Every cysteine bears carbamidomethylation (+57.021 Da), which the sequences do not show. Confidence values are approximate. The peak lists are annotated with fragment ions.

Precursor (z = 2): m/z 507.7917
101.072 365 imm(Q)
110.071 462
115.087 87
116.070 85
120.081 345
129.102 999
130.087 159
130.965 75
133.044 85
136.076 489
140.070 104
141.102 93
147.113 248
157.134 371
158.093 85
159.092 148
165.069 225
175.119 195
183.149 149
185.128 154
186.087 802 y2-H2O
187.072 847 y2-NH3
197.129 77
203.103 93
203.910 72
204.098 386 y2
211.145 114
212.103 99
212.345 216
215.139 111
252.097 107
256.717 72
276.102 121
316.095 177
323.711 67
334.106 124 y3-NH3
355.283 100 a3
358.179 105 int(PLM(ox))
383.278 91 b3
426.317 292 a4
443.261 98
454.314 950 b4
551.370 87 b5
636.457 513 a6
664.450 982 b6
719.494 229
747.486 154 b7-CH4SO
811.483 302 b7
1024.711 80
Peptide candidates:
  RLLAPLM(ox)QG (very high, 99%)
Formula: C44H79N13O12S
Calculated monoisotopic mass: 1013.5692 Da
Order not shown by the fragments: R1-L3, Q8-G9

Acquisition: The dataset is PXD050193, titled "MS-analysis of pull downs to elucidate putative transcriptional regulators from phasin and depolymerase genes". Sample source (organism): Cupriavidus necator H16. Promoter pull-down assays with crude protein extracts of a Ralstonia eutropha (Cupriavidus necator) H16-derived PHA copolymer-producing strain were used to find putative transcriptional regulators of the phasin gene phaP1 and the depolymerase genes phaZ3 and phaZ5. Extracts came from the growth phase (24 h, basal PHA) and the PHA-accumulation phase (72 h) on canola oil. Conditions of this sample: strain: Re2058/pCB113 (derived from H16); material: promoter pull-down eluate from crude protein extract; medium: mineral salts medium with canola oil and urea; treatment: promoter DNA pull-down. Proteolytic enzyme: trypsin. Mass spectrometer: Q Exactive HF. These are deconvoluted peaks, so an ion of higher charge, the precursor included, can appear at its 1+ m/z.